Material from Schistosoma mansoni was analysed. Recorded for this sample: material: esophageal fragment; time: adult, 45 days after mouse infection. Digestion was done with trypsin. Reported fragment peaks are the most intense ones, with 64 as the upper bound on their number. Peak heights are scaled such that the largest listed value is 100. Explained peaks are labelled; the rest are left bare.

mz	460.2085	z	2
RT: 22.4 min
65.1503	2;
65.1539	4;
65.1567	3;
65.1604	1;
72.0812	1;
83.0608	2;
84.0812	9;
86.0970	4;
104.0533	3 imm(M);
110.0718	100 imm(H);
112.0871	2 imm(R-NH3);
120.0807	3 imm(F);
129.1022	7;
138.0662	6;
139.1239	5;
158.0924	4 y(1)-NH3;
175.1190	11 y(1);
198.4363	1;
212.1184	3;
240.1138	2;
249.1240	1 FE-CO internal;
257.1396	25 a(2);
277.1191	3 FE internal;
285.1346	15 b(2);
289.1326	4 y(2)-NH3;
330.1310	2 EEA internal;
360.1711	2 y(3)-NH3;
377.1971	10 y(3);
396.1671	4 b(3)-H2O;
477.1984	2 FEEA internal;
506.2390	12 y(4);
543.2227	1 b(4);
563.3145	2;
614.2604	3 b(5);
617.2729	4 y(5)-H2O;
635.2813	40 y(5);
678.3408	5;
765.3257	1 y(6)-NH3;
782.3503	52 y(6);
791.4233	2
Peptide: HFEEAMR 99%
Modifications: none; Monoisotopic mass: 918.4018 Da; Error: +0.7 ppm; Cleavages seen: 6 of 6; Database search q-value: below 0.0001; Precursor neutral mass: 918.402 Da; Stretches of unproven order: none